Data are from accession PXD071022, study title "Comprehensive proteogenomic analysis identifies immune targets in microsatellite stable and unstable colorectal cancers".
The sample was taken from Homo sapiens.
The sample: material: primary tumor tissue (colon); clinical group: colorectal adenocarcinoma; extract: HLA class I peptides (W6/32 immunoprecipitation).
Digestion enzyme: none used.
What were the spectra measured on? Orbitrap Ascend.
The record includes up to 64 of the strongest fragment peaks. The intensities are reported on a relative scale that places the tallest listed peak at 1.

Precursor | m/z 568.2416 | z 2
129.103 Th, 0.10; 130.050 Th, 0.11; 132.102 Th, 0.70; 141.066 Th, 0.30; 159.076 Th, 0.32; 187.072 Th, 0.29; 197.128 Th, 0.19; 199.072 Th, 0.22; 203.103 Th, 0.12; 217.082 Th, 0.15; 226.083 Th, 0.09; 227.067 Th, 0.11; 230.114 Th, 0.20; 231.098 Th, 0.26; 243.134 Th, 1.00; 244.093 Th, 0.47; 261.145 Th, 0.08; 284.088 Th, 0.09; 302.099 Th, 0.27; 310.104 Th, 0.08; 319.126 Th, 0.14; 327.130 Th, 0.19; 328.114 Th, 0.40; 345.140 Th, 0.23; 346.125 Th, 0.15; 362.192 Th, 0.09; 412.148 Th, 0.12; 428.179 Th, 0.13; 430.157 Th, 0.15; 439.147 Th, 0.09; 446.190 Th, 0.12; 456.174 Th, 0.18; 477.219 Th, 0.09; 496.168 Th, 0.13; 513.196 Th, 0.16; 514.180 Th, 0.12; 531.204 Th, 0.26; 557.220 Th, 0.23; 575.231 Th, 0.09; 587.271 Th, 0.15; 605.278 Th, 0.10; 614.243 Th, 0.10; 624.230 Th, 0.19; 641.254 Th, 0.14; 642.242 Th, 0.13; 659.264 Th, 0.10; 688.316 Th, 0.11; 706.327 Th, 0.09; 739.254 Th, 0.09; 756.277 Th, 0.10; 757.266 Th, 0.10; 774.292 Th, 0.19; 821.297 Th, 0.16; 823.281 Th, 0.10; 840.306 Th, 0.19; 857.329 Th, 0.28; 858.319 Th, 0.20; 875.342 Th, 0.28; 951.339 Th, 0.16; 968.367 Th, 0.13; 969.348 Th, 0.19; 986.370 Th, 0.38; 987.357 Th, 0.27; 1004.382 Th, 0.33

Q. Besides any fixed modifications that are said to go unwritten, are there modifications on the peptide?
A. No, none.

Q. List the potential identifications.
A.
- GEDQTQDTEL | very strong, 99%

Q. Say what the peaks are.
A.
* 132.102 = y1
* 159.076 = a2
* 187.072 = b2
* 199.072 = internal-DT-18
* 203.103 = internal-TE-28
* 217.082 = internal-DT
* 230.114 = internal-QT
* 231.098 = internal-TE
* 243.134 = y2-18
* 244.093 = internal-DQ
* 261.145 = y2
* 284.088 = b3-18
* 302.099 = b3
* 327.130 = internal-DQT-18
* 328.114 = internal-DTE-18
* 345.140 = internal-DQT
* 346.125 = internal-DTE
* 362.192 = y3
* 412.148 = b4-18
* 430.157 = b4
* 446.190 = internal-TQDT
* 477.219 = y4
* 513.196 = b5-18
* 514.180 = b5-17
* 531.204 = b5
* 587.271 = y5-18
* 605.278 = y5
* 641.254 = b6-18
* 642.242 = b6-17
* 659.264 = b6
* 688.316 = y6-18
* 706.327 = y6
* 756.277 = b7-18
* 757.266 = b7-17
* 774.292 = b7
* 857.329 = b8-18
* 858.319 = b8-17
* 875.342 = b8
* 986.370 = b9-18
* 987.357 = b9-17
* 1004.382 = b9